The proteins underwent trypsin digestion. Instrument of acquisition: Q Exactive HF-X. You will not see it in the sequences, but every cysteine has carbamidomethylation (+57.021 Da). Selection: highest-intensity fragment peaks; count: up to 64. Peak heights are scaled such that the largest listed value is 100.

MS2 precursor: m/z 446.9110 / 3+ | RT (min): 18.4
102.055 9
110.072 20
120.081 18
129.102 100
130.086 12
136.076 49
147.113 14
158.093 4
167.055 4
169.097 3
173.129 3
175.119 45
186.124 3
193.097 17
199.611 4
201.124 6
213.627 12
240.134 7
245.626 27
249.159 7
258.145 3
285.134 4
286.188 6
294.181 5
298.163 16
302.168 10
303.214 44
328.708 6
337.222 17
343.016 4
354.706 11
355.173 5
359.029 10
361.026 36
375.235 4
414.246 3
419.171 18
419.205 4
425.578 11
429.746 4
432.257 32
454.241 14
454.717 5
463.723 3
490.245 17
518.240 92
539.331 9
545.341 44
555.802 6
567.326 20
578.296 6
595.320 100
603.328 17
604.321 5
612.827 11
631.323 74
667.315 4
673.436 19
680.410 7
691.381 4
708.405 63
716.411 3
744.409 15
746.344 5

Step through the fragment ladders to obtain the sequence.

For the precursor at m/z 446.9110 in charge state 3+, the neutral mass is 1337.711 Da.

Reading the y ions from the C-terminus, with water plus a proton (19.018) as the start:
y1 175.119: +156.101 = R
y2 303.214: +128.095 = K
y3 432.257: +129.043 = E
y4 595.320: +163.063 = Y
y5 708.405: +113.085 = L/I
From the end of the y ladder to the whole peptide (MH+): 630.31 = an unassigned stretch

b ions, from the N-terminus, starting at a proton (1.007):
b? 419.171: +418.164 = an unassigned stretch
b? 518.240: +99.069 = V
b? 631.323: +113.083 = L/I
b? 744.409: +113.086 = L/I

Reading, N- to C-terminus: [gap 418.164]VLLYEKR (unresolved stretches are given as masses). Mass does not tell L from I, so L stands for either.

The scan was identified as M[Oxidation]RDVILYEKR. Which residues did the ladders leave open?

The gap of 418.164 is M[Oxidation]RD, calculated 418.163.
Its calculated mass is 1337.713 Da, and the precursor gives 1337.711.

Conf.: 99%
Annotated peaks: immonium E (102.06) | immonium Y (136.08) | y1-17 (158.09) | y1 (175.12) | int EK-18 (240.13) | int EK (258.15) | y2-17 (286.19) | y4^2 (298.16) | y2 (303.21) | y5^2 (354.71) | b3-64 (355.17) | y3-18 (414.25) | b3 (419.17) | p-64^3 (425.58) | y3 (432.26) | b7^2 (454.24) | a4 (490.25) | b4 (518.24) | b5-64 (567.33) | y4-17 (578.30) | y4 (595.32) | a5 (603.33) | b5 (631.32) | b6-64 (680.41) | y5-17 (691.38) | y5 (708.41) | a6 (716.41) | b6 (744.41)